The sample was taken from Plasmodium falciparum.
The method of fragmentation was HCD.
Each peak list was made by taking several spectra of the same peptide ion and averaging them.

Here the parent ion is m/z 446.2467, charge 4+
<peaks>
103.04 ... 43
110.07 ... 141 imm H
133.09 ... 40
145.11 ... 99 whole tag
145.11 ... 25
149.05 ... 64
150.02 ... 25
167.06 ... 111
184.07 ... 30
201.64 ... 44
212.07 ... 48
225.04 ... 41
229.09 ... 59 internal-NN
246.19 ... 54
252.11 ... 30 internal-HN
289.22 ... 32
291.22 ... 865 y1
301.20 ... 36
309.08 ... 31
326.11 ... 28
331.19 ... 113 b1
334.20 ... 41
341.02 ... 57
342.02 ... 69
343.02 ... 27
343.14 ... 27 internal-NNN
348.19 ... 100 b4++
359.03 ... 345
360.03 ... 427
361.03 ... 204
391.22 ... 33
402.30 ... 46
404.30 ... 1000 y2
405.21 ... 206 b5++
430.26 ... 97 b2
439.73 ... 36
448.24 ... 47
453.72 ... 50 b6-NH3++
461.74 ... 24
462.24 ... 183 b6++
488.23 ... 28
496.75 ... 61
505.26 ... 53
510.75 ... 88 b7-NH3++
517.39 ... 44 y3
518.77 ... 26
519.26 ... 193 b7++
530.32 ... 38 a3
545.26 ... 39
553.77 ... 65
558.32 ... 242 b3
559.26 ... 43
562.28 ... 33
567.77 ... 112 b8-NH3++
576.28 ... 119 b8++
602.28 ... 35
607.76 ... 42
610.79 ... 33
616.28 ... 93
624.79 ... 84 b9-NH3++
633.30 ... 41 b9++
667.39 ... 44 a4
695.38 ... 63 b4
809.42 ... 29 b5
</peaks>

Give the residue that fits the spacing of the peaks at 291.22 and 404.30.
Peak-to-peak difference 113.08; matches leucine or isoleucine (L/I), residue mass 113.08.

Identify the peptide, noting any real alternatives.
(itraq4)-WVQHNNNNNILK(itraq4)
Chance of being right: 99%
Next best: n/a

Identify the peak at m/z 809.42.
The ion observed at m/z 809.42 is b5. It represents the first 5 residues (WVQHN), charge 1+.

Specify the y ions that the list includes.
y1, y2 and y3.

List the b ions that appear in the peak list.
b1, b2, b3, b4, b5, b6, b7, b8 and b9.